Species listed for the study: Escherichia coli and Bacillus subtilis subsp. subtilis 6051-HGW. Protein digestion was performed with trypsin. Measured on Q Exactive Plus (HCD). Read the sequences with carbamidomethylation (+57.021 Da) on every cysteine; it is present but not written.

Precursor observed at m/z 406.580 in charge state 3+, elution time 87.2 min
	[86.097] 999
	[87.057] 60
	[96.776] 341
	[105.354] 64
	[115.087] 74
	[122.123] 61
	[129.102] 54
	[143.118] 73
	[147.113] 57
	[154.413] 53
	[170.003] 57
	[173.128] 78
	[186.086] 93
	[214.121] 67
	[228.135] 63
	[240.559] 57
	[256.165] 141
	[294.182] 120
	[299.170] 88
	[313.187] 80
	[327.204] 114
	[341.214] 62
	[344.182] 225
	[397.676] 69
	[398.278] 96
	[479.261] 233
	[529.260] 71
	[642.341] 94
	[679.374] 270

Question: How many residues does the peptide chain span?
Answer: 12 residues long.

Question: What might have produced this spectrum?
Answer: LAAAVLSINAFK 0.99

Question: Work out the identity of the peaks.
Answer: y1 at 147.11; y2 at 294.18; y4 at 479.26; y6 at 679.37; b3 at 256.17; b4 at 327.20; y1-H2O at 129.10; internal NA at 186.09; internal IN at 228.14; internal INA at 299.17; internal AAAV at 313.19; imm L/I at 86.10; imm N at 87.06

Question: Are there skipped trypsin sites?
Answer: It has none.

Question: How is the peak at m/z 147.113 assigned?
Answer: m/z: 147.113 | Ion: y1 | Description: the last residue (K), charge 1+

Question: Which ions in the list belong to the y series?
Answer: y1, y2, y4 and y6.

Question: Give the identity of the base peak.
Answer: The annotation at m/z 86.097 is imm L/I, which stands for the immonium ion of leucine or isoleucine.